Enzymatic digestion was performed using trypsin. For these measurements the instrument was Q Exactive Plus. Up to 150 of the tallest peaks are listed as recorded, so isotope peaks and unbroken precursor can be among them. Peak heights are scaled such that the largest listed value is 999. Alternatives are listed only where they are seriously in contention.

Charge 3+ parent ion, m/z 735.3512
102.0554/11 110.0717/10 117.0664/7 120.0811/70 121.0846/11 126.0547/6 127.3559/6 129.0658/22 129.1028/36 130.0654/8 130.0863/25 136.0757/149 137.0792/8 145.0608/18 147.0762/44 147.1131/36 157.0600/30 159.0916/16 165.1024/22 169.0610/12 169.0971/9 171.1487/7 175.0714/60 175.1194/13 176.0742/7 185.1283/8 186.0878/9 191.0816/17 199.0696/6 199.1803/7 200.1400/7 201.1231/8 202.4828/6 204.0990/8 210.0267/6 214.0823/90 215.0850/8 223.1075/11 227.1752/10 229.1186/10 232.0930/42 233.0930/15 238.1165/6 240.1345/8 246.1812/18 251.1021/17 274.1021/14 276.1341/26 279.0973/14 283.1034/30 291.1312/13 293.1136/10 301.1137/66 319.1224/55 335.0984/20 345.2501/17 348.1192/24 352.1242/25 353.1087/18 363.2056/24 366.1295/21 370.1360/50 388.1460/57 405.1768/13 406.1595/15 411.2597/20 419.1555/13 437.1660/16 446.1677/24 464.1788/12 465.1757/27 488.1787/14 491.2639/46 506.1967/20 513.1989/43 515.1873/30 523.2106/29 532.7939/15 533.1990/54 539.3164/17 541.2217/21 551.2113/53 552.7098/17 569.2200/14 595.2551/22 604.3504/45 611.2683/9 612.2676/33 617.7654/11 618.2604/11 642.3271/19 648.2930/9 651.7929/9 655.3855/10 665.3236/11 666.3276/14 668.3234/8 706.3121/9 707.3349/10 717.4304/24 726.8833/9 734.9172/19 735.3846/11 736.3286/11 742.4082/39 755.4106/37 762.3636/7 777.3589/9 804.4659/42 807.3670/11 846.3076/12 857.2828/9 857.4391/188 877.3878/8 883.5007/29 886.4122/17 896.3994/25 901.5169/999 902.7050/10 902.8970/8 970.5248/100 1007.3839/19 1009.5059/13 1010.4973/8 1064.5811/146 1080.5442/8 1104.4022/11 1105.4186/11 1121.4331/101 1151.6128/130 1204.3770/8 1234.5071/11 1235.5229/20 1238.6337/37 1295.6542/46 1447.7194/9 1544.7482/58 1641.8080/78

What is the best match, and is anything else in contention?
FQEKDEDDNLIDSYFVVK [99%]

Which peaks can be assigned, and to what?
{"102.06": "imm. E", "120.08": "imm. F", "121.08": "imm. F isotope", "129.10": "y1-H2O", "130.09": "y1-NH3", "136.08": "imm. Y", "137.08": "imm. Y isotope", "147.11": "y1", "246.18": "y2", "276.13": "b2", "345.25": "y3", "348.12": "int DSY-H2O", "366.13": "int DSY", "388.15": "b3-NH3", "405.18": "b3", "513.20": "int DSYF", "552.71": "b9-NH3(2+)", "617.77": "b10(2+)", "648.29": "b5", "655.39": "y5", "742.41": "y6", "857.44": "y7", "970.52": "y8", "1007.38": "b8", "1104.40": "b9-NH3", "1121.43": "b9", "1295.65": "y11-NH3"}